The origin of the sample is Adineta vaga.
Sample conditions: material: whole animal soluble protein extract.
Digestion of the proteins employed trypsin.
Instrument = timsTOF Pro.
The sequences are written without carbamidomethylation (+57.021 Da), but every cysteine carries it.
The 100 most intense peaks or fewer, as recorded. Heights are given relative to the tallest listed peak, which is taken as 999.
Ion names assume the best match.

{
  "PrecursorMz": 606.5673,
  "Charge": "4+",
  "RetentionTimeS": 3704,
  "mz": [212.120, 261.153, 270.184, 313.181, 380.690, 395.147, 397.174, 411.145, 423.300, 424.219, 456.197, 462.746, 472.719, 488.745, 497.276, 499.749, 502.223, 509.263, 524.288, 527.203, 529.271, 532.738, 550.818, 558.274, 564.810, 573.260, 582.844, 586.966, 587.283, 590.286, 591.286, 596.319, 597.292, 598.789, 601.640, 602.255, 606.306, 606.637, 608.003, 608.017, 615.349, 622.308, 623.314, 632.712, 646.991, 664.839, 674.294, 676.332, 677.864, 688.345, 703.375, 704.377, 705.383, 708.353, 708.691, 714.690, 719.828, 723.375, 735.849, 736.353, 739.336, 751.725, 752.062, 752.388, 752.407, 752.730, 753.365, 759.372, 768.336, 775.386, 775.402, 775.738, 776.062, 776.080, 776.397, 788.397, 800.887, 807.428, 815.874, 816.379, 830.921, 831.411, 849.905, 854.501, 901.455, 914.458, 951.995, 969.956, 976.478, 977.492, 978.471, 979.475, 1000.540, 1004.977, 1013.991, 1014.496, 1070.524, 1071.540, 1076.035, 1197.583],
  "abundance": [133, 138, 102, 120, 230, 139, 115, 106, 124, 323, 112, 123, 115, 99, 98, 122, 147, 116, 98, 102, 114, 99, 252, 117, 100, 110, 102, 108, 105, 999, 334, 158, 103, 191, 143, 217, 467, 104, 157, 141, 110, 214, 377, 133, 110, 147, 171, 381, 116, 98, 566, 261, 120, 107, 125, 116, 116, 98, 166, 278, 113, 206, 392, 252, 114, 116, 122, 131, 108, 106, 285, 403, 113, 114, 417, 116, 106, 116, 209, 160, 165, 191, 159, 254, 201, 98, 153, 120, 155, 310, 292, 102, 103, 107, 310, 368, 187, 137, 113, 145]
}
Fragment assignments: 261.15 -> y2, 424.22 -> y3, 598.79 -> y9 2+, 735.85 -> y11 2+, 849.91 -> y13 2+, 978.47 -> y15 2+, 1013.99 -> y16 2+, 676.33 -> y16 3+, 1070.52 -> y17 2+, 751.73 -> y18 3+, 775.40 -> y19 3+, 596.32 -> b15 3+, 1000.54 -> b17 2+, 590.29 -> y9-NH3 2+, 969.96 -> y15-NH3 2+, 1004.98 -> y16-H2O 2+, 674.29 -> internal-PEWFN, 736.35 -> y11 2+ iso1, 752.06 -> y18 3+ iso1, 775.74 -> y19 3+ iso1, 1014.50 -> y16 2+ iso1
Sequence: VALLAEKLDHHPEWFNVYNK
Match confidence: firm, 99%
Competing matches: none found
PTMs: none
Chemical formula: C114H167N29O30
Monoisotopic mass: 2422.2434 Da
Error: -1.3 ppm
Bonds covered: 11 of 19
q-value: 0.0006